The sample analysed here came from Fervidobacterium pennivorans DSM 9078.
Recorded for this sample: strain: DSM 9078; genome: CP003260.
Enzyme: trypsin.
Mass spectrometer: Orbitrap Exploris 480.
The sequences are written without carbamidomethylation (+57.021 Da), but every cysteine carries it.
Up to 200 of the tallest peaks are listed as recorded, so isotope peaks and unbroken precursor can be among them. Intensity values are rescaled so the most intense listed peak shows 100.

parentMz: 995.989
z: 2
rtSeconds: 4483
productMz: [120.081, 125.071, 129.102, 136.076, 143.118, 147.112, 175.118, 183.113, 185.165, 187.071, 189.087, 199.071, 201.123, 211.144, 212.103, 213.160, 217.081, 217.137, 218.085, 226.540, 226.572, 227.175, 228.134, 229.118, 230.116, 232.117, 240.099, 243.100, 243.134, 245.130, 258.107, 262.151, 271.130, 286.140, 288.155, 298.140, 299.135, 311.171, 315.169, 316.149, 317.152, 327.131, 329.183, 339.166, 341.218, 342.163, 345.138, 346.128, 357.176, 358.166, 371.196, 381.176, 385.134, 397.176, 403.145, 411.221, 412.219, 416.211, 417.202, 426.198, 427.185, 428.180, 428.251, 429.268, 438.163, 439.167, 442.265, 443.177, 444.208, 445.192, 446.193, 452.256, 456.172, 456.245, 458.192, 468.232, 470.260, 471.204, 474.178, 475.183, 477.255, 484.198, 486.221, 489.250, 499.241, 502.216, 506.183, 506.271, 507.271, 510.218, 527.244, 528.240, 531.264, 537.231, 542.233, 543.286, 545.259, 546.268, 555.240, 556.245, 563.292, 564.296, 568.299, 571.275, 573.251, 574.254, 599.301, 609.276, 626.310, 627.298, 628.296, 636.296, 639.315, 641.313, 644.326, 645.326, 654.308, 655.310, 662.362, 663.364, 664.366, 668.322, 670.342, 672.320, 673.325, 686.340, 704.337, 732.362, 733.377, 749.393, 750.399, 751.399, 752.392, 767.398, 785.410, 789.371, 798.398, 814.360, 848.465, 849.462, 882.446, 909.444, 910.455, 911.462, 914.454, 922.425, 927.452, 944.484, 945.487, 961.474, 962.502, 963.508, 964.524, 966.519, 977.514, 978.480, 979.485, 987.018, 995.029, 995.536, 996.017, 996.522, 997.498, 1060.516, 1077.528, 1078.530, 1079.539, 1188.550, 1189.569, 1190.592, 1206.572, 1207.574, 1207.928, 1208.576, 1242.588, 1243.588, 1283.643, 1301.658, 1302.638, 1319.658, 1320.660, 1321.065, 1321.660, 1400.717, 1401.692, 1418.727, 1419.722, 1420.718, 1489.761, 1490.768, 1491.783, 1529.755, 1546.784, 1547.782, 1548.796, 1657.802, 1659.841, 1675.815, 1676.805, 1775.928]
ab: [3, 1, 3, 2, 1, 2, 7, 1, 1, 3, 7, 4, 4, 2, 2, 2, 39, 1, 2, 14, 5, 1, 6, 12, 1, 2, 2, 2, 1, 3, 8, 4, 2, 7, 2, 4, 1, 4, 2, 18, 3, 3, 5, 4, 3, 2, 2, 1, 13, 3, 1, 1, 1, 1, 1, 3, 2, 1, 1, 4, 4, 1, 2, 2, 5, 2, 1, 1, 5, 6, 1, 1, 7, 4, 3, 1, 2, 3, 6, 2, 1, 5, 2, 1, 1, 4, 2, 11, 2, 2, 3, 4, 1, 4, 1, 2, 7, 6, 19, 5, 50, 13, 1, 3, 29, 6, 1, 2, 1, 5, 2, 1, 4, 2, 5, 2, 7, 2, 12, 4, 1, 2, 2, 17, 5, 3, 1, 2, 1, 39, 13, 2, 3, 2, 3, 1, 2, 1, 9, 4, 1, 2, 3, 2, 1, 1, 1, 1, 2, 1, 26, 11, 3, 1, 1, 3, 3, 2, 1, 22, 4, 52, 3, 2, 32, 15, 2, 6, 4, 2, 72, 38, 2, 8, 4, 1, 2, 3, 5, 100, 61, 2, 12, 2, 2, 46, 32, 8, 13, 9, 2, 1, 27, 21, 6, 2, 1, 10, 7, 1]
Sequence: SEVEGAVIEDNVSVGPFSR
Estimated confidence: very strong
Calculated monoisotopic mass: 1989.9643 Da | Share of listed intensity explained: 76% | Cleavages seen: 16 of 18 | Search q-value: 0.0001 | Source protein: Bifunctional protein GlmU (glmU, H9UBV2) | Residues: 301-319 | Species: Fervidobacterium pennivorans | Observed mass: 1989.963 Da
Fragment ions: 120.081 Imm-F, 175.118 y1, 185.165 int VI-CO, 187.071 int EG, 189.087 a2, 199.071 b2-H2O, 201.123 int EV-CO, 213.160 int VI, 217.081 b2, 218.085 b2 M+1, 228.134 int GAV, 229.118 int EV, 240.099 int EGA-H2O, 243.134 int IE, 245.130 int PF, 258.107 int EGA, 262.151 y2, 286.140 int VEG, 288.155 a3, 298.140 b3-H2O, 316.149 b3, 317.152 b3 M+1, 341.218 int GAVI, 357.176 int VEGA, 427.185 b4-H2O, 445.192 b4, 446.193 b4 M+1, 484.198 b5-H2O, 489.250 y4-NH3, 502.216 b5, 506.271 y4, 507.271 y4 M+1, 545.259 a6, 555.240 b6-H2O, 556.245 b6-H2O M+1, 563.292 y5, 564.296 y5 M+1, 573.251 b6, 574.254 b6 M+1, 644.326 a7, 645.326 a7 M+1, 654.308 b7-H2O, 655.310 b7-H2O M+1, 662.362 y6, 663.364 y6 M+1, 664.366 y6 M+2, 672.320 b7, 673.325 b7 M+1, 732.362 y7-NH3, 749.393 y7, 750.399 y7 M+1, 751.399 y7 M+2, 767.398 b8-H2O, 785.410 b8, 848.465 y8, 849.462 y8 M+1, 914.454 b9, 944.484 y9-H2O, 945.487 y9-H2O M+1, 962.502 y9, 963.508 y9 M+1, 1077.528 y10, 1078.530 y10 M+1, 1079.539 y10 M+2, 1206.572 y11, 1207.574 y11 M+1, 1208.576 y11 M+2, 1242.588 b12, 1243.588 b12 M+1, 1301.658 y12-H2O, 1302.638 y12-NH3, 1319.658 y12, 1320.660 y12 M+1, 1321.660 y12 M+2, 1400.717 y13-H2O, 1401.692 y13-NH3, 1418.727 y13, 1419.722 y13 M+1, 1420.718 y13 M+2, 1489.761 y14, 1490.768 y14 M+1, 1491.783 y14 M+2, 1529.755 y15-NH3, 1546.784 y15, 1547.782 y15 M+1, 1548.796 y15 M+2, 1657.802 y16-H2O, 1675.815 y16, 1676.805 y16 M+1